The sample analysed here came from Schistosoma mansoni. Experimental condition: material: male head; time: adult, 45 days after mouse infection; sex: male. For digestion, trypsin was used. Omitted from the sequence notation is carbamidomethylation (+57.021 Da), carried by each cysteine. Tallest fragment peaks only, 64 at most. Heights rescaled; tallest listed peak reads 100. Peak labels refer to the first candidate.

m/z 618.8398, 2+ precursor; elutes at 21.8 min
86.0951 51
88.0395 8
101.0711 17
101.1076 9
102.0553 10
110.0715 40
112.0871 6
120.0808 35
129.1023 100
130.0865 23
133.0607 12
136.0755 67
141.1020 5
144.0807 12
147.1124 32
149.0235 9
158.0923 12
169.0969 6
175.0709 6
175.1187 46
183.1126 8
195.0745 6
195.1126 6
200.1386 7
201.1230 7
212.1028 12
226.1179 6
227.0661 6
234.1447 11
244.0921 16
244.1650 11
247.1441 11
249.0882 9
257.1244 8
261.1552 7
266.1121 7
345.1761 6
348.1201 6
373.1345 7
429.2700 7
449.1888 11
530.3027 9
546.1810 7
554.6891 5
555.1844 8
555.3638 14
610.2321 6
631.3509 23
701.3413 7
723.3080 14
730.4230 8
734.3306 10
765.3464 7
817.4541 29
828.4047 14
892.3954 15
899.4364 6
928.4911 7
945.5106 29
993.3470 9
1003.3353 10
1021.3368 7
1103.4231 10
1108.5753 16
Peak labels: immonium Y at 136.0755, immonium L/I at 86.0951, y1 at 175.1187, y8 at 817.4541, y9 at 945.5106, y6 at 631.3509, immonium Q at 101.0711, y10 at 1108.5753, y1-NH3 at 158.0923, y5 at 530.3027, a1 at 101.1076, y7 at 730.4230, y9-NH3 at 928.4911, immonium R-NH3 at 112.0871, int. SVTG at 345.1761
Candidate: KYQSVTGGIQR
Match probability: 99%
Modified residues: none | Precursor mass error: +2.3 ppm | Explained intensity: 35% | Bond coverage: 7 of 10 | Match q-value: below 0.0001 | Neutral mass: 1235.665 Da